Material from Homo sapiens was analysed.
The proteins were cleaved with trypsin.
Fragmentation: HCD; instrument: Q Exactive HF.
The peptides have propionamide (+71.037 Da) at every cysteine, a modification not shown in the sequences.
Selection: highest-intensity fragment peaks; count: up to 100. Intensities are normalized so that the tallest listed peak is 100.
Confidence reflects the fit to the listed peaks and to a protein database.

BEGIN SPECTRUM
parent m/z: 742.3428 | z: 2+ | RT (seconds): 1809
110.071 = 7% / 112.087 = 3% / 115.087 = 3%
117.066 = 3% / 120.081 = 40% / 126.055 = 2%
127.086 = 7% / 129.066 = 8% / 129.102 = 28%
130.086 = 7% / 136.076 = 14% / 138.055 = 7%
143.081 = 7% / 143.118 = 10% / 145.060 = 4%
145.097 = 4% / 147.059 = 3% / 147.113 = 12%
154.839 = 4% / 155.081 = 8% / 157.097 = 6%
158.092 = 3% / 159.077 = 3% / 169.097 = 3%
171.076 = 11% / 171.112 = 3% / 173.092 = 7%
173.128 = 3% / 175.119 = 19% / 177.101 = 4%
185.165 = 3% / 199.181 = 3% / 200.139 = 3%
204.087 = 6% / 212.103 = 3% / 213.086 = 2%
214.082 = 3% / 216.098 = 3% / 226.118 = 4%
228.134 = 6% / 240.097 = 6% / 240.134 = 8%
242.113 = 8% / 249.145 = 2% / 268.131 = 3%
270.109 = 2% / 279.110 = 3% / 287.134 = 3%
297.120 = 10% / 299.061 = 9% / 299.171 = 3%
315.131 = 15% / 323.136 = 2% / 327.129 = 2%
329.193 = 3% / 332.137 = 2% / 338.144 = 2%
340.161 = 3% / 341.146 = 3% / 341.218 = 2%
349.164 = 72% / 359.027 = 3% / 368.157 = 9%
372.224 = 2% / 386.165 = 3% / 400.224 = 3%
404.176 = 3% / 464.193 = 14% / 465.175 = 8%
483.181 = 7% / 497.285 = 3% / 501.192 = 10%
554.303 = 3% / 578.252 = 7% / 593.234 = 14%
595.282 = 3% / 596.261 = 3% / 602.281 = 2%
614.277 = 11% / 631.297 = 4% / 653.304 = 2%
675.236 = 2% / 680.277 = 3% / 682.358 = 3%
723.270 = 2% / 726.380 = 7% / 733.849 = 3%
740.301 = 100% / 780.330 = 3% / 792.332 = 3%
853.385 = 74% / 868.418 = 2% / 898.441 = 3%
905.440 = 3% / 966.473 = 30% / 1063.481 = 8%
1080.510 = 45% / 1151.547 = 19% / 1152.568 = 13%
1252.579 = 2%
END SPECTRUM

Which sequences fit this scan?
GSSTANLIFEDCR - 99%

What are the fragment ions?
ion	m/z
y1	175.12
y2	349.16
y3	464.19
y4	593.23
y5	740.30
y6	853.39
y7	966.47
y8	1080.51
y9	1151.55
b2	145.06
b5	404.18
b7	631.30
y1-NH3	158.09
y2-NH3	332.14
y5-NH3	723.27
y8-NH3	1063.48
b3-H2O	214.08
b4-H2O	315.13
b5-H2O	386.17
b6-NH3	501.19
b7-NH3	614.28
b8-H2O	726.38
a2	117.07
internal TA-CO	145.10
internal TA-H2O	155.08
internal TA	173.09
internal NL-CO	200.14
internal NL	228.13
internal TAN	287.13
internal ANL	299.17
internal NLI	341.22
R-NH3 immonium	112.09
F immonium	120.08